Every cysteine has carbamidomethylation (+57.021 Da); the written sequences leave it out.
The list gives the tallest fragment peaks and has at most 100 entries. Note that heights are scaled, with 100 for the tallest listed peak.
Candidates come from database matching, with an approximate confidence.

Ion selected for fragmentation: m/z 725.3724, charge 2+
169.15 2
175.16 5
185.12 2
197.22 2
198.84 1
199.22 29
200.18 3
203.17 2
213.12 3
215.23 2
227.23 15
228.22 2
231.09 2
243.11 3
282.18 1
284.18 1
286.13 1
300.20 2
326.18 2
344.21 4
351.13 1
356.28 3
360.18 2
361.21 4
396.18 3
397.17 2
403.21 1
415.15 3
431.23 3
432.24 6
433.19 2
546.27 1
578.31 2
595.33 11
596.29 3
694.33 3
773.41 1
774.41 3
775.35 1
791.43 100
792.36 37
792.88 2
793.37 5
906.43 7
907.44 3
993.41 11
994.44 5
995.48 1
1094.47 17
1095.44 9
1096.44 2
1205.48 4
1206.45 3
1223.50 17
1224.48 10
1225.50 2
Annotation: [(175.16, "y1 +R"), (361.21, "y2 +W"), (432.24, "y3 +A"), (595.33, "y4 +Y"), (694.33, "y5 +V"), (791.43, "y6 +P"), (396.18, "y6^2"), (906.43, "y7 +D"), (993.41, "y8 +S"), (1094.47, "y9 +T"), (1223.50, "y10 +E"), (227.23, "b2 +LL"), (356.28, "b3 +E"), (344.21, "y2-NH3"), (415.15, "y3-NH3"), (578.31, "y4-NH3"), (774.41, "y6-NH3"), (1205.48, "y10-H2O"), (199.22, "a2"), (433.19, "y3 iso1"), (596.29, "y4 iso1"), (775.35, "y6-NH3 iso1"), (792.36, "y6 iso1"), (907.44, "y7 iso1"), (994.44, "y8 iso1"), (1095.44, "y9 iso1"), (1206.45, "y10-H2O iso1"), (1224.48, "y10 iso1")]
Possible sequences: {"LLETSDPVYAWR": "firm"}
Mods: none
Monoisotopic mass: 1448.7300 Da
Precursor error: +0.2 ppm
Intensity explained: 86%
Bond coverage: 10 of 11
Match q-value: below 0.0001
From protein: Glutathione S-transferase-like (Tery_4017, Q10XI9)
Location: 203-214
Protein's organism: Trichodesmium erythraeum
Neutral mass: 1448.730 Da

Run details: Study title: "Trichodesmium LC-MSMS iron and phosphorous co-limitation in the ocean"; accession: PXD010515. Species sampled: Trichodesmium erythraeum IMS101. Sample details: strain: IMS101. Digestion enzyme: trypsin. MS used: Orbitrap Fusion. The fragment scans are low resolution (about ±0.5 m/z).